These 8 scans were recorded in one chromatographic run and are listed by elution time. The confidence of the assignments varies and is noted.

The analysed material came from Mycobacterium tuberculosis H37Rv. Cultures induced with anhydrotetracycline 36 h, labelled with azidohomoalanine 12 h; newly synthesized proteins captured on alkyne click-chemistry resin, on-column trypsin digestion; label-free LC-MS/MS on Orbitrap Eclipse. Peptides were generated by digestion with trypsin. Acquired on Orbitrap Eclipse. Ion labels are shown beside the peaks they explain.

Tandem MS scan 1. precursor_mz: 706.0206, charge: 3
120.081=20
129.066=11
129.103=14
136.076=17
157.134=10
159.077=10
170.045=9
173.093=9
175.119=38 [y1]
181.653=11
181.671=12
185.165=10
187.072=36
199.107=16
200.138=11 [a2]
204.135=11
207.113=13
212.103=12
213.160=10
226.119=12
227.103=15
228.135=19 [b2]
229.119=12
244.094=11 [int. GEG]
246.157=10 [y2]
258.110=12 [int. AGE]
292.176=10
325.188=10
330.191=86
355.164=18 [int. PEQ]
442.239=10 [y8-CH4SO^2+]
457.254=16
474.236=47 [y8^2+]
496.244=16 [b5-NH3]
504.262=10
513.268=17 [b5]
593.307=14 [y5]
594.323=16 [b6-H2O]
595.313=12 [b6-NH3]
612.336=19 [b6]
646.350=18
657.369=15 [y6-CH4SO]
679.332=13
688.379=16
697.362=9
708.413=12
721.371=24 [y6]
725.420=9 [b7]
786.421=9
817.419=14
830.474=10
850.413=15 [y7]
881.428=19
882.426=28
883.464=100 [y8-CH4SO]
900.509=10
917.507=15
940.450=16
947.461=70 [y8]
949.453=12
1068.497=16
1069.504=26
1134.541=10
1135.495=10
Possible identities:
1. QVVEGVLAGEGEPEQVM(ox)TAR selected as M+1 - near certain
Mods: oxidation on M17 | Elemental formula: C88H147N25O33S | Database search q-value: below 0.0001 | Observed mass: 2115.040 Da (M+1 peak)

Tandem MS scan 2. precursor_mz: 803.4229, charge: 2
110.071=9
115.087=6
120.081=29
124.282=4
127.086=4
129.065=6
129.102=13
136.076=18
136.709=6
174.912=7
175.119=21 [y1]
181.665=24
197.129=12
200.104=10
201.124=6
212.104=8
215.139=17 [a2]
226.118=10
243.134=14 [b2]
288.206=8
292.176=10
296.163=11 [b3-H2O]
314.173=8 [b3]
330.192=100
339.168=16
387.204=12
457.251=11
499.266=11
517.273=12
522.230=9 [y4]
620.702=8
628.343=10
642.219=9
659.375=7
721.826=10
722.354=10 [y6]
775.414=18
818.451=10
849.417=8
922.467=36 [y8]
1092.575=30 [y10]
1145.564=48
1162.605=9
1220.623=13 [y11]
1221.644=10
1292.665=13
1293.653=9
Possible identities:
1. ELAAQGITVSIDTMR selected as M+1 - near certain
Mods: none | Elemental formula: C67H117N19O24S | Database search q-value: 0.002 | Observed mass: 1604.831 Da (M+1 peak)

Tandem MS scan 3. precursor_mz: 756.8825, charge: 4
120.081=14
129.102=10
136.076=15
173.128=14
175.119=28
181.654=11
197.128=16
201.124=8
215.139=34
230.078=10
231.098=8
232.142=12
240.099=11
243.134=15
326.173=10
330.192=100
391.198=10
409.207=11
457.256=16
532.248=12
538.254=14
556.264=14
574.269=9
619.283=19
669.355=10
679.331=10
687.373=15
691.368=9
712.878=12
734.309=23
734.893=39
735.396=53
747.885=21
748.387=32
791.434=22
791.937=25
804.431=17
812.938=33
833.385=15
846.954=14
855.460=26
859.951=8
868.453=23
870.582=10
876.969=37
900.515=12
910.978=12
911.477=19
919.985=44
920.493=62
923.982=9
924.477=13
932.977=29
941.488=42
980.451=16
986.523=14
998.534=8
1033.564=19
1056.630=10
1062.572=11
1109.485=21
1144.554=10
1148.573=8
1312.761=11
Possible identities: no confident match
Observed mass: 3023.501 Da

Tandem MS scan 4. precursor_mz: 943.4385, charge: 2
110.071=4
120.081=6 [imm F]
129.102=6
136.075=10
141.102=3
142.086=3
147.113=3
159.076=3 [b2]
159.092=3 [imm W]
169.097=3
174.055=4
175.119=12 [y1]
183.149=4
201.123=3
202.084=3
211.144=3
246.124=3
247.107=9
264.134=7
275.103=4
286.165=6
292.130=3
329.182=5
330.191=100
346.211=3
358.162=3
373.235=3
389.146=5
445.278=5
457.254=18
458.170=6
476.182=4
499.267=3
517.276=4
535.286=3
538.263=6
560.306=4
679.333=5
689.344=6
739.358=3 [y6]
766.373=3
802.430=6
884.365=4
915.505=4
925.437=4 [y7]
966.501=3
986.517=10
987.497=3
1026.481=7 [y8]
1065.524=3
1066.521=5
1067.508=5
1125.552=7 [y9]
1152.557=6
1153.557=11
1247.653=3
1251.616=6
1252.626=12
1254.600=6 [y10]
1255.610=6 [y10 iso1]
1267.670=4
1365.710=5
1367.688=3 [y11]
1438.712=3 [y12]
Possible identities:
1. SAAGC(cam)ALEVTWTQFGMR selected as M+1 - very likely
Mods: carbamidomethylation on C5 | Elemental formula: C81H125N23O25S2 | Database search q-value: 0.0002 | Observed mass: 1884.862 Da (M+1 peak)

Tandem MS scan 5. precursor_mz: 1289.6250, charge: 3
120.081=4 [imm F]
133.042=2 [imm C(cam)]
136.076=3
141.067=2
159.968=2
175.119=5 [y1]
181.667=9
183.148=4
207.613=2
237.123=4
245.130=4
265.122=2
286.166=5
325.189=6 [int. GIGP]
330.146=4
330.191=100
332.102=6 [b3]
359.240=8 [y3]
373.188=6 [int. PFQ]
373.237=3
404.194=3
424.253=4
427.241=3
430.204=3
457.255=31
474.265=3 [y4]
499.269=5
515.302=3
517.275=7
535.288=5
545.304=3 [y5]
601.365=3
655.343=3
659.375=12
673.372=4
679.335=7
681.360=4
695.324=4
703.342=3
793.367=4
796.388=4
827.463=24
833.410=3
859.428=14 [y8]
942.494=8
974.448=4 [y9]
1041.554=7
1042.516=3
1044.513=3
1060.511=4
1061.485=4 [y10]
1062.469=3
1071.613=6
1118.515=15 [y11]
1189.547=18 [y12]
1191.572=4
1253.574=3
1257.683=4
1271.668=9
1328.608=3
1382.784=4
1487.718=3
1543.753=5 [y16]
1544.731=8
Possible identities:
1. GNC(cam)FIFADGAAAVVVGETPFQGIGPTVAGSDGEQADAIR selected as M+2 - very likely
Mods: carbamidomethylation on C3 | Elemental formula: C168H258N46O57S | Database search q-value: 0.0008 | Observed mass: 3865.853 Da (M+2 peak)

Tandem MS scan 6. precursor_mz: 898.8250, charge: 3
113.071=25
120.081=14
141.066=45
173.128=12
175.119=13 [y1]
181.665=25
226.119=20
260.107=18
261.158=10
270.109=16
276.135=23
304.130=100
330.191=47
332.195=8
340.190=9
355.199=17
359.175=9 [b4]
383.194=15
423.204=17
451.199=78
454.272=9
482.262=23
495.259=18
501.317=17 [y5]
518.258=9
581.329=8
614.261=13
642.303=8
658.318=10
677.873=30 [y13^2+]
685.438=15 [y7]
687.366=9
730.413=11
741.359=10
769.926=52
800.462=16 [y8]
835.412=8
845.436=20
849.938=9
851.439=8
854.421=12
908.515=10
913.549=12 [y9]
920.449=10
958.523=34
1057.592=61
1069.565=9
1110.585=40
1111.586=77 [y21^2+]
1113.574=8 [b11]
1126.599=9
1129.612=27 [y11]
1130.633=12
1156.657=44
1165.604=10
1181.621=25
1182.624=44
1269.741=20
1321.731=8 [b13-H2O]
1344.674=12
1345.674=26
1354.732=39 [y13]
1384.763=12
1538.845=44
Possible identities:
1. GGIMISQPTLDLIPQSELDALGVVAR selected as M+1 - very likely
Mods: none | Elemental formula: C118H201N31O38S | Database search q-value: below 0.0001 | Observed mass: 2693.453 Da (M+1 peak)

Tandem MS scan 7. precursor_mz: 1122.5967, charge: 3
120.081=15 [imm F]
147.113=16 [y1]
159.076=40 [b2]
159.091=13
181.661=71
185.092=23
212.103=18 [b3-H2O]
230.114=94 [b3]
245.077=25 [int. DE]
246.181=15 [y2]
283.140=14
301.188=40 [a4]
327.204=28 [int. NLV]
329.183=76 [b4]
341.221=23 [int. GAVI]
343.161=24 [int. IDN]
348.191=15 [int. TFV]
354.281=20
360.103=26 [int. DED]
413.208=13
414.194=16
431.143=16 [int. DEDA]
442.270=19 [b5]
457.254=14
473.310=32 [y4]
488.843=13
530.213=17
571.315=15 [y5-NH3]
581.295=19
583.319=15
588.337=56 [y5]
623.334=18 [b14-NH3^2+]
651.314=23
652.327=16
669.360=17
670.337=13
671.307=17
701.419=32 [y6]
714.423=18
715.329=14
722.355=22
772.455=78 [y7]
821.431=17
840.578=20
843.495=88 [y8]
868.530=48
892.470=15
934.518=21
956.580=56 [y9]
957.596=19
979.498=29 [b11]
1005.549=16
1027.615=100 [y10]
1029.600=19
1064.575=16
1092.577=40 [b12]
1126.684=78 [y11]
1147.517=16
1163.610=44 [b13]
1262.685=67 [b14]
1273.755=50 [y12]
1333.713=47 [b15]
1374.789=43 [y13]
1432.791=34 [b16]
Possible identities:
1. TGAVIGSNAAHIAVAVDEDAQTFVAIAAIDNLVK selected as M+1 - near certain
Mods: none | Elemental formula: C148H242N40O49 | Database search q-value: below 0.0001 | Observed mass: 3364.768 Da (M+1 peak)

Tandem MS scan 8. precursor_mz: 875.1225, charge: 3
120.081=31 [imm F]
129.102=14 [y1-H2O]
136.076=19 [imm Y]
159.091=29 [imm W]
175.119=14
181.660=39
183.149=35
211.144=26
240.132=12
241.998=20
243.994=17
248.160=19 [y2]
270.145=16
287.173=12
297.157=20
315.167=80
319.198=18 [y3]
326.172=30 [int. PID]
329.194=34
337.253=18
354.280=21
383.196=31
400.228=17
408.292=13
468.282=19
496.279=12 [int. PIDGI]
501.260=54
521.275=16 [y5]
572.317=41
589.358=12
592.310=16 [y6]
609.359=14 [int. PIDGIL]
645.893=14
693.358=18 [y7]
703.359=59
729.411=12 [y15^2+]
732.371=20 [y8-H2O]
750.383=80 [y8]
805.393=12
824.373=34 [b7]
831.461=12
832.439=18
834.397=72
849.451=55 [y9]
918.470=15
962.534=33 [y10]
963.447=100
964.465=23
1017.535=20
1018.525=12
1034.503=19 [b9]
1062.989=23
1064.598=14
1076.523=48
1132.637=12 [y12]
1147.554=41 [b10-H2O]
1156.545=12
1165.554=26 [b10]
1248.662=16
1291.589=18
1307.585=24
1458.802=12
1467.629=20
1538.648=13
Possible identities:
1. WAQAYGFPLMPIDGILVGTAAMATK selected as M+1 - near certain
Mods: none | Elemental formula: C122H188N28O32S2 | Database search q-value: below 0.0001 | Observed mass: 2622.346 Da (M+1 peak)